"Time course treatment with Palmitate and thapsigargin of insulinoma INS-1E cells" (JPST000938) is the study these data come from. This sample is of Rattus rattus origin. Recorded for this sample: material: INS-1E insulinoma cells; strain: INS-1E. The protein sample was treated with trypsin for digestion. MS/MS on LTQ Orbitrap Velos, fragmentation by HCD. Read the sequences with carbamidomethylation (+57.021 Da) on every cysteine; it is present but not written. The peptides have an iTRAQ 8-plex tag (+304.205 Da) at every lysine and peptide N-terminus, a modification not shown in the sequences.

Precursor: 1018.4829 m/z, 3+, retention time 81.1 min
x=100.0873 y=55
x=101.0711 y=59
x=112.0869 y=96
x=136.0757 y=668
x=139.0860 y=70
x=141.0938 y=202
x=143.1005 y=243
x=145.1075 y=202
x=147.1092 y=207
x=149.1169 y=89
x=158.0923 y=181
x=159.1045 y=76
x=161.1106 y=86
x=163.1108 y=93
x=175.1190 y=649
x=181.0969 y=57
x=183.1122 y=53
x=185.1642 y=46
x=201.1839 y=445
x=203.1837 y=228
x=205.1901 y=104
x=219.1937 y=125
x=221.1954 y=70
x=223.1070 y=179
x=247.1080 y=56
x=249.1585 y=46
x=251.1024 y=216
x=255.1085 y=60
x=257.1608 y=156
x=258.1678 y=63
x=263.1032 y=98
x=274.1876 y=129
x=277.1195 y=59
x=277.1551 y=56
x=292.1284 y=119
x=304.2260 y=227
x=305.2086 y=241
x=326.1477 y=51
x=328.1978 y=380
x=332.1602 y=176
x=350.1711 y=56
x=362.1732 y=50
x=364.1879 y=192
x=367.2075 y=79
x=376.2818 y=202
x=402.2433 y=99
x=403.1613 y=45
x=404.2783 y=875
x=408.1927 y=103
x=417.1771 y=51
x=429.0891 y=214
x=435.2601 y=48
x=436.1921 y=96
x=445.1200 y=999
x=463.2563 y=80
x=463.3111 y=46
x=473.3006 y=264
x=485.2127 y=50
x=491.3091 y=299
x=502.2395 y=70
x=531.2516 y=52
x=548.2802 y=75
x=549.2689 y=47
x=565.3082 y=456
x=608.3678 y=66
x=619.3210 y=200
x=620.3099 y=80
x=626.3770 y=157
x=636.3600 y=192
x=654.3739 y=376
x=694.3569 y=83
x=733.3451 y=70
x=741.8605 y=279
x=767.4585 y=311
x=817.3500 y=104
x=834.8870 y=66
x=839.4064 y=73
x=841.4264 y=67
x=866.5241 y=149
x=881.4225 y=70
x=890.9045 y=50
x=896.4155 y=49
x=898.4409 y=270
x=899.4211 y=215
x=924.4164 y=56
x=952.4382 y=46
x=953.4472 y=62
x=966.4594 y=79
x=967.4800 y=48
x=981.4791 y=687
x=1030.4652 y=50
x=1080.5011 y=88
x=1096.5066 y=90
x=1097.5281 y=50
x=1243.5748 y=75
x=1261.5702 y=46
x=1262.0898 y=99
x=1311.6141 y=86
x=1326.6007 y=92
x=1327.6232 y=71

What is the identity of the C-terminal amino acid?
R, arginine.

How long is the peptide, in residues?
22 residues long.

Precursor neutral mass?
Applying (m/z − 1.00728) × 3 yields 3052.427 Da.

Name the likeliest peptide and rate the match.
VSYLVFDEADRM(ox)FDM(ox)GFEYQVR
Confidence: 99%

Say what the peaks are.
mz,ion
175.1190,y_1
274.1876,y_2
402.2433,y_3
565.3082,y_4
694.3569,y_5
841.4264,y_6
898.4409,y_7
404.2783,b_1
491.3091,b_2
654.3739,b_3
767.4585,b_4
866.5241,b_5
1326.6007,b_19++
158.0923,y_1-NH3
257.1608,y_2-NH3
548.2802,y_4-NH3
881.4225,y_7-NH3
981.4791,y_8-CH4SO
1096.5066,y_9-CH4SO
1243.5748,y_10-CH4SO
473.3006,b_2-H2O
636.3600,b_3-H2O
376.2818,a_1
463.3111,a_2
626.3770,a_3
362.1732,internal-VFD
364.1879,internal-SYL
463.2563,internal-SYLV
101.0711,imm(Q)
112.0869,imm(R-NH3)
136.0757,imm(Y)
305.2086,tag ion
258.1678,y_2-NH3 M+1
1097.5281,y_9-CH4SO M+1

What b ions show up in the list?
b1, b2, b3, b4, b5 and b19.

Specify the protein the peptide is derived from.
ATP-dependent RNA helicase DDX42 (Ddx42, A0A8I5ZLP6, Rattus norvegicus), residues 455 to 476.

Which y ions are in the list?
y1, y2, y3, y4, y5, y6 and y7.